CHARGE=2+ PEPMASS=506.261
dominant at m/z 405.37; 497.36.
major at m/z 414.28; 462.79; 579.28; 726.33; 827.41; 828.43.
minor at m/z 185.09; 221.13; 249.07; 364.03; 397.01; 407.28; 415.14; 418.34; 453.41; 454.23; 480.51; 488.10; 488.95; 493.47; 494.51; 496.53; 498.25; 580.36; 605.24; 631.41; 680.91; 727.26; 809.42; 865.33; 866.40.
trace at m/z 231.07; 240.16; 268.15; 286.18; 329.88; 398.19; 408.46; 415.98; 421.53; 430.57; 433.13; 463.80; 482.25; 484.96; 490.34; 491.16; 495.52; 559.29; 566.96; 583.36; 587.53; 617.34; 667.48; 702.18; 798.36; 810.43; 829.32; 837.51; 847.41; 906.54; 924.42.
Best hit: SPTFGDFLK
Certainty: 99%
Alternatives: none close
PTMs: none; Chemical formula: C48H70N10O14; Explained intensity: 67%; Protein: ATP synthase subunit O, mitochondrial (KP509_39G036800, A0A8T2Q0F1); Location: 92-100; Neutral mass: 1010.507 Da; Stretches of unproven order: F7-L8
Assigned peaks:
185.09 b2
268.15 b3-H2O
286.18 b3
405.37 y7-H2O^2
407.28 y3
414.28 y7^2
433.13 b4
462.79 y8^2
490.34 b5
497.36 prec-H2O^2
579.28 y5
580.36 y5 isotope
605.24 b6
726.33 y6
727.26 y6 isotope
809.42 y7-H2O
827.41 y7
828.43 y7 isotope
847.41 b8-H2O
865.33 b8
906.54 y8-H2O
924.42 y8

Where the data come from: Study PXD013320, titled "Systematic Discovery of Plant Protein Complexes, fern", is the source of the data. Organism: Ceratopteris richardii. The sample: run type: fraction series; material: frond extract; extract: native extract, size exclusion chromatography. Digestion was done with trypsin. Run on Orbitrap Fusion. Low-resolution MS/MS; allow 0.5 m/z on fragment masses.